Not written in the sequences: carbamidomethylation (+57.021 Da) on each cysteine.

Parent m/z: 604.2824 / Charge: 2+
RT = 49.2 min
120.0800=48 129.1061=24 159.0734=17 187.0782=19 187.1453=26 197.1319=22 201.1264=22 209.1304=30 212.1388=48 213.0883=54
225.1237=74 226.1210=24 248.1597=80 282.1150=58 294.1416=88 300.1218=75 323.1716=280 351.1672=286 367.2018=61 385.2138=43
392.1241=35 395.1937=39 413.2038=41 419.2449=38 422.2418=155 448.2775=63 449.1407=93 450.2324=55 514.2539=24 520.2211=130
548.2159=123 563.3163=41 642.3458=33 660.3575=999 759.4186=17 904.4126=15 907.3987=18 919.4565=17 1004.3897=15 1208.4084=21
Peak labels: y2 +TK 248.1597, y4 +SI 448.2775, y6 +PD 660.3575, y7 +V 759.4186, b2 +(pyro)-QI 225.1237, b3 +S(ph) 392.1241, b4 +G 449.1407, b5 +V 548.2159, y6-H2O 642.3458, b3-H3PO4 294.1416, b4-H3PO4 351.1672, b5-H3PO4 450.2324, a2 197.1319, a5 520.2211, internal PD 213.0883, internal PDS 300.1218, internal PDSI 413.2038, internal PDSIT 514.2539
Best candidate: (pyro)-QIS(ph)GVPDSITK - very strong
PTMs: cyclisation to pyroglutamate on the N-terminus and phosphorylation on S3; Precursor error: -2.6 ppm; Explained intensity: 68%; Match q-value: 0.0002; Residues whose order the peaks leave open: Q1-I2, P6-D7, S8-I9, T10-K11

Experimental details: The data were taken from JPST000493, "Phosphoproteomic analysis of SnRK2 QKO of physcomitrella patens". Phosphopeptide analysis by LC-MS/MS on a TripleTOF 5600; identification with Mascot and label-free quantification with Skyline. Recorded for this sample: organism: Physcomitrella patens. Peptides were generated by digestion with trypsin. Instrument | TripleTOF 5600.